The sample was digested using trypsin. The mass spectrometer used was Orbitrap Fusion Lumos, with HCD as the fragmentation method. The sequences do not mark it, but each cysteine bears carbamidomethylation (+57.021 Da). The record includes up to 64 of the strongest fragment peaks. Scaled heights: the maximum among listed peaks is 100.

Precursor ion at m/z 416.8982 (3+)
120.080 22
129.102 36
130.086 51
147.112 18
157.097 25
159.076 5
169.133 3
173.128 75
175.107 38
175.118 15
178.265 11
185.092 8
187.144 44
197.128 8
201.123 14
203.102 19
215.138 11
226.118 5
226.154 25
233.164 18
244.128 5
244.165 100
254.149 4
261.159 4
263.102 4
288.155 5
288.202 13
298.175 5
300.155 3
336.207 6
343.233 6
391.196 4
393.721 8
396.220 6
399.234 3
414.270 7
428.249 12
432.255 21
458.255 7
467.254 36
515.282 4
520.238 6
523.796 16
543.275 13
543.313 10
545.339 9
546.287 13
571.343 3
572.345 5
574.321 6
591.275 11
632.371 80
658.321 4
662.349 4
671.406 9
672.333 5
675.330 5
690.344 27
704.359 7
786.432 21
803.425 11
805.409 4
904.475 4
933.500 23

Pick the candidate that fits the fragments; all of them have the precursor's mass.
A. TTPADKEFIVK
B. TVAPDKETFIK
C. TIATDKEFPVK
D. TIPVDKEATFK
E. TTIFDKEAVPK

E
Matches among the b and y ions: 5 for A, 3 for B, 4 for C, 3 for D and 14 for E.

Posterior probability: 99%
Assigned peaks: Imm-F = 120.080, y1-H2O+ = 129.102, y1-NH3+ = 130.086, y1+ = 147.112, int VP-CO = 169.133, a2+ = 175.107, b2-H2O+ = 185.092, int TI-CO = 187.144, int VP = 197.128, b2+ = 203.102, int TI = 215.138, y2-H2O+ = 226.154, int IF-CO = 233.164, int DK = 244.128, y2+ = 244.165, int IF = 261.159, int FD = 263.102, b3-H2O+ = 298.175, int EAV = 300.155, y6++ = 336.207, y3+ = 343.233, int FDK = 391.196, y7++ = 393.721, y4+ = 414.270, int KEAV = 428.249, y8++ = 467.254, y9-NH3++ = 515.282, int FDKE = 520.238, y9++ = 523.796, b10-NH3++ = 543.275, y5+ = 543.313, y10++ = 574.321, y6+ = 671.406, y7+ = 786.432, y8+ = 933.500